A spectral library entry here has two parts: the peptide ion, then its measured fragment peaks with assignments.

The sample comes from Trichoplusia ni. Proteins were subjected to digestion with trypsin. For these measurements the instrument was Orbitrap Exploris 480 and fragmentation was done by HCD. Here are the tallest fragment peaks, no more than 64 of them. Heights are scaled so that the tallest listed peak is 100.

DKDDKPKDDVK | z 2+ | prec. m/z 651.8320
129.103	100	y1-H2O
129.109	6	?
130.087	23	y1-NH3
147.114	42	y1
155.933	5	?
184.110	9	?
186.283	5	?
191.241	5	?
209.093	13	?
226.120	21	b2-H2O
228.173	7	y2-H2O
244.131	15	b2
246.182	53	y2
283.918	5	?
341.148	10	b3-H2O
359.158	27	b3
361.212	7	y3
388.100	4	?
456.212	10	internal-DDKP
474.185	25	b4
529.247	6	b9++
530.275	9	y9++
555.280	12	internal-PKDDV
564.785	8	?
579.291	5	?
587.302	17	y5-NH3
594.318	25	y10++
602.282	29	b5
604.333	8	y5
619.301	16	?
619.799	24	?
642.830	13	p-H2O++
643.326	15	p-NH3++
683.376	7	y6-H2O
699.336	5	b6
701.387	47	y6
798.400	6	?
814.367	9	?
824.693	5	?
829.483	24	y7
913.435	13	?
942.466	9	b8
943.456	6	?
944.513	21	y8
947.039	5	?
1040.477	6	?
1041.535	9	y9-H2O
1057.486	43	b9
1059.539	26	y9
1156.557	17	b10
Certainty: 99%

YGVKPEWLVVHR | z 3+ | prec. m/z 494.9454
120.082	22	?
129.103	98	?
130.066	23	?
130.087	13	?
136.077	93	imm. Y
147.114	15	?
155.083	12	?
157.135	5	?
159.093	42	imm. W
173.093	47	?
173.130	14	?
175.120	38	y1
183.114	6	?
199.109	5	internal-PE-CO
199.182	10	?
200.141	31	?
201.088	16	?
206.128	8	y3++
221.094	10	b2
226.120	7	?
227.104	12	internal-PE
227.177	6	?
228.136	10	?
231.114	15	?
237.136	5	internal-VH
255.663	10	y4++
275.209	5	?
295.153	10	y2-NH3
312.180	29	y2
350.705	10	?
389.254	5	?
411.249	75	y3
413.185	15	internal-PEW
416.723	10	?
430.719	5	b7++
488.323	5	?
493.293	6	y4-NH3
510.318	100	y4
518.295	10	y8++
526.269	6	internal-PEWL
531.278	6	?
541.279	7	internal-KPEW
554.299	5	?
582.344	10	y9++
623.403	37	y5
653.870	9	?
654.371	9	?
660.888	5	?
669.377	5	?
674.355	20	b6
697.371	6	?
700.409	10	?
709.381	7	?
718.392	18	?
736.379	8	?
763.425	10	?
774.934	19	?
809.484	12	y6
831.471	5	?
849.464	9	?
860.436	37	b7
973.518	14	b8
1035.580	40	y8
1061.540	6	?
Certainty: 99%

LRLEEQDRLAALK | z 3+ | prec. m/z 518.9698
129.103	33	y1-H2O
130.087	39	y1-NH3
130.093	4	?
132.780	3	?
147.114	38	y1
194.353	3	?
198.409	4	?
198.701	4	?
228.000	3	?
250.351	3	?
253.167	7	b2-NH3
260.199	7	y2
270.195	5	b2
394.321	3	?
456.928	3	?
457.778	5	y8++
520.783	9	b8++
577.326	6	b9++
598.847	9	?
612.844	35	b10++
634.364	50	y11-H2O++
641.370	5	b5
648.362	100	b11++
657.372	4	?
690.907	59	?
704.904	45	b12++
713.417	8	?
713.913	12	?
884.456	7	b7
914.050	5	?
Certainty: 99%

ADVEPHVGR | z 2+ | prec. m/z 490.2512
120.082	36	?
127.088	6	?
129.103	4	?
130.088	4	?
131.082	4	?
141.067	7	?
147.114	5	?
159.078	9	a2
174.590	2	?
175.120	6	y1
187.073	9	b2
187.109	5	internal-DV-CO
201.125	7	internal-VE-CO
202.870	2	?
203.709	2	?
215.104	4	internal-DV
226.120	3	?
229.120	7	internal-VE
232.142	8	y2
234.639	8	y4++
234.686	3	?
235.121	6	internal-PH
239.115	2	?
244.131	3	?
258.146	4	a3
258.162	5	?
263.105	5	?
266.134	2	?
283.165	39	y5++
285.471	2	?
286.141	17	b3
331.212	8	y3
334.190	4	internal-PHV
338.682	12	y6-H2O++
391.200	5	?
397.224	2	y7++
403.208	5	?
415.185	3	b4
468.271	10	y4
474.246	8	?
548.299	5	y5-NH3
561.277	26	?
565.324	100	y5
566.240	5	?
660.347	3	?
676.358	6	y6-H2O
677.273	3	?
694.366	16	y6
695.285	14	?
717.370	10	?
793.439	10	y7
832.393	14	?
Certainty: 99%